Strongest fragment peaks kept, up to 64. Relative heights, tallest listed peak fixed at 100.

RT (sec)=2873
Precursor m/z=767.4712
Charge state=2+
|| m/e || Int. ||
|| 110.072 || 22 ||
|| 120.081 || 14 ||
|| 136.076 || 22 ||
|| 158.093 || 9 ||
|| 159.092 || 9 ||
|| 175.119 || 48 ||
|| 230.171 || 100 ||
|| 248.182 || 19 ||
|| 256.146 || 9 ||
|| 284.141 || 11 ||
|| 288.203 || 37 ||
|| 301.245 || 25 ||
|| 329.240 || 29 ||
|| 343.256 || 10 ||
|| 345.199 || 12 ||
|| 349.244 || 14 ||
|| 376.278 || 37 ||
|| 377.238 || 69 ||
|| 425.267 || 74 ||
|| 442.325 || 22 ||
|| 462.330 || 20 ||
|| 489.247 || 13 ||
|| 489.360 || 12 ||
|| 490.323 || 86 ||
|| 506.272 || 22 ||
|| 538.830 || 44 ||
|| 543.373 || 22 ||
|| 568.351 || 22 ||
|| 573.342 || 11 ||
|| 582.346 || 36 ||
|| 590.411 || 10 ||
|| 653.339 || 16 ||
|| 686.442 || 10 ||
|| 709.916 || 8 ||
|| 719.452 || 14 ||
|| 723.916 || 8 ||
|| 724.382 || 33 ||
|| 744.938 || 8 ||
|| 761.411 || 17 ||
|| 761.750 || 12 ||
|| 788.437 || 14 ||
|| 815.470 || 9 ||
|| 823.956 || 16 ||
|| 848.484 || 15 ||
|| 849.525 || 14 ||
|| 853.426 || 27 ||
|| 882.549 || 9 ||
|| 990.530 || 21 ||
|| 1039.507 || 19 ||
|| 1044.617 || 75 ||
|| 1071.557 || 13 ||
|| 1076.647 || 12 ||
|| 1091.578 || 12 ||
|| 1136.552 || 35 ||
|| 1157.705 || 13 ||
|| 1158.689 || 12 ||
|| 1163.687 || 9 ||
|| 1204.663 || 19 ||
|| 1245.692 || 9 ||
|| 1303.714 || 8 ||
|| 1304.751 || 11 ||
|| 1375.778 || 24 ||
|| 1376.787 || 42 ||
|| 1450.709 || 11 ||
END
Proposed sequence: (+229.16)-FLPVEETLK(+229.16) (99%)
Formula: C67[13C]8H122N12[15N]2O19
Share of listed intensity explained: 33%
Bond coverage: 7 of 8
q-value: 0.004
Protein match: RNA polymerase II-associated factor 1 homolog (Paf1, Q4V886)
Observed mass: 1532.928 Da
Termini: one end was not made by the enzyme
Order not fixed by the main ion series: P3-V4
Marked peaks: {"376.278": "y1", "489.360": "y2", "590.411": "y3", "719.452": "y4", "848.484": "y5", "1044.617": "y7", "1157.705": "y8", "377.238": "b1", "490.323": "b2", "686.442": "b4", "349.244": "a1", "462.330": "a2", "120.081": "imm F", "230.171": "tag ion"}

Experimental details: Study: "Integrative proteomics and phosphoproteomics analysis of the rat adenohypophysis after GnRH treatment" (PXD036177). The sample was sourced from Rattus norvegicus. Conditions of this sample: material: adenohypophysis; multiplexed conditions: negative control and GnRH (gonadorelin) treated. The digestion used trypsin. Fragmentation was carried out by HCD, with Q Exactive HF as the instrument.